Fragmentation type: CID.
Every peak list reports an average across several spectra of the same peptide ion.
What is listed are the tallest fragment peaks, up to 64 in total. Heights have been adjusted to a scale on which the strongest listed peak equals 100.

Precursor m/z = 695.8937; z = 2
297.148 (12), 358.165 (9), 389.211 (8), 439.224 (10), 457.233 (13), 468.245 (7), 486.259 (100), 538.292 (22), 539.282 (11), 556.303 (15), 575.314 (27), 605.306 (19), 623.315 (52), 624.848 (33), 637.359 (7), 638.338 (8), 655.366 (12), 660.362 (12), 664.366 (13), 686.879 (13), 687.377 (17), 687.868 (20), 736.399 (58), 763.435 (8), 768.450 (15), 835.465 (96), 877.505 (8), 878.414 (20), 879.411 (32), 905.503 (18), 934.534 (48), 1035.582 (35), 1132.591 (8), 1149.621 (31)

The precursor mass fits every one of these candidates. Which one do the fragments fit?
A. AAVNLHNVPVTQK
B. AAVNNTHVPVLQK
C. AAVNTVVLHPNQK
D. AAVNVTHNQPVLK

It's C: AAVNTVVLHPNQK.

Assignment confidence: firm
Labelled peaks: 389.211 -> y_3 | 439.224 -> b_5-H2O | 457.233 -> b_5 | 468.245 -> y_4-H2O | 486.259 -> y_4 | 538.292 -> b_6-H2O | 556.303 -> b_6 | 575.314 -> y_10 2+ | 623.315 -> y_5 | 624.848 -> y_11 2+ | 637.359 -> b_7-H2O | 638.338 -> b_7-NH3 | 655.366 -> b_7 | 660.362 -> y_12 2+ | 686.879 -> prec-H2O 2+ | 687.377 -> prec-NH3 2+ | 687.868 -> prec-NH3 2+ M+1 | 736.399 -> y_6 | 768.450 -> b_8 | 835.465 -> y_7 | 877.505 -> a_9 | 905.503 -> b_9 | 934.534 -> y_8 | 1035.582 -> y_9 | 1132.591 -> y_10-NH3 | 1149.621 -> y_10